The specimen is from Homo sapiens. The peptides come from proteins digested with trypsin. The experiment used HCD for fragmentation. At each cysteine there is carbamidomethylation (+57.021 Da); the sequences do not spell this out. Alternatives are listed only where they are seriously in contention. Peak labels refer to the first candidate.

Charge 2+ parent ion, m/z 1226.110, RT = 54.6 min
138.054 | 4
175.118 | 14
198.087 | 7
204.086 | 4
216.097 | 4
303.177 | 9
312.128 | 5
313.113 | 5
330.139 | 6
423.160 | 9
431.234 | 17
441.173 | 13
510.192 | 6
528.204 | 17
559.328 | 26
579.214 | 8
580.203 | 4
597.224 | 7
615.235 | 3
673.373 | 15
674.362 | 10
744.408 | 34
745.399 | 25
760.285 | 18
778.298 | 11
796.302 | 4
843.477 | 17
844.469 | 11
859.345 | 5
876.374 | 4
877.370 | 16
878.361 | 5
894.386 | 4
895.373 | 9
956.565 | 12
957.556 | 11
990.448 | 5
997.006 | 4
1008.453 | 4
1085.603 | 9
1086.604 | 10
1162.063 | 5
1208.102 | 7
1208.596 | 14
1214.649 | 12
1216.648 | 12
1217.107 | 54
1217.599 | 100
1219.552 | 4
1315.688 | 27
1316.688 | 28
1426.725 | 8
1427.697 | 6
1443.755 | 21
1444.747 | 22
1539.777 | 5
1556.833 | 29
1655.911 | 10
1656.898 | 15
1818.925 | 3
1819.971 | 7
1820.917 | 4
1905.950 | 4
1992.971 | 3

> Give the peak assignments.
175.118: y1 +R, 303.177: y2 +Q, 431.234: y3 +Q, 559.328: y4 +K, 673.373: y5 +N, 744.408: y6 +A, 843.477: y7 +V, 956.565: y8 +L, 1085.603: y9 +E, 1214.649: y10 +E, 1315.688: y11 +T, 1443.755: y12 +Q, 1556.833: y13 +L, 1655.911: y14 +V, 997.006: y17(2+) +SSY, 1162.063: y21(2+), 330.139: b4, 796.302: b8, 895.373: b9 +V, 1008.453: b10 +L, 1426.725: y12-NH3, 312.128: b4-H2O, 313.113: b4-NH3, 441.173: b5-H2O, 528.204: b6-H2O, 615.235: b7-H2O, 778.298: b8-H2O, 877.370: b9-H2O, 878.361: b9-NH3, 990.448: b10-H2O, 1219.552: b12-H2O, 1217.107: parent-H2O(2+), 1217.599: parent-NH3(2+), 1086.604: y9 13C, 1316.688: y11 13C, 1444.747: y12 13C

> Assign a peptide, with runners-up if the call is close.
- QGGSQ(deam)SSYVLQTEELVANKQQR (0.95)

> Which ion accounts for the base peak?
m/z 1217.599 represents parent-NH3(2+), namely the whole peptide after loss of ammonia.

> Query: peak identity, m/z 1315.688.
The signal at m/z 1315.688 is annotated y11: the last 11 residues (TEELVANKQQR), charge 1+.

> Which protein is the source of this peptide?
Semenogelin-1 (SEMG1, P04279), residues 187 to 208.